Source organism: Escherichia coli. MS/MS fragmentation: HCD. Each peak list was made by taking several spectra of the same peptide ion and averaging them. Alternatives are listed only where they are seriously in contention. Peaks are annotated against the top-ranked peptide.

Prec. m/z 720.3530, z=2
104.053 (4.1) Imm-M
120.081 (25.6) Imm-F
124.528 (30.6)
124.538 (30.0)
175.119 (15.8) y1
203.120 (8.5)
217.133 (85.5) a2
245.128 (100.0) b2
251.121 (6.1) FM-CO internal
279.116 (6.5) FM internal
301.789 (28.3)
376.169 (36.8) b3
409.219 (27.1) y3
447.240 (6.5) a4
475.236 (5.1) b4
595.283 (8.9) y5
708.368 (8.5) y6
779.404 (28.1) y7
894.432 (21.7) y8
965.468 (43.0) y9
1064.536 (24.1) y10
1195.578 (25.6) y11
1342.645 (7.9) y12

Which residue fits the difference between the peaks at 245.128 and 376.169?
Gap 131.041: methionine (M), residue mass 131.040.

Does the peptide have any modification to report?
No modification to report.

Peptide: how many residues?
Length: 13 residues.

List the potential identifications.
PFMVADALADFSR (99%)

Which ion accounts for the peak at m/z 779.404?
m/z 779.404 is identified as y7, representing the last 7 residues (ALADFSR), charge 1+.

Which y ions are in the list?
y1, y3, y5, y6, y7, y8, y9, y10, y11 and y12.

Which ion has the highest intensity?
The identity of the m/z 245.128 peak is b2: the first 2 residues (PF), charge 1+.

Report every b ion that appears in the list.
b2, b3 and b4.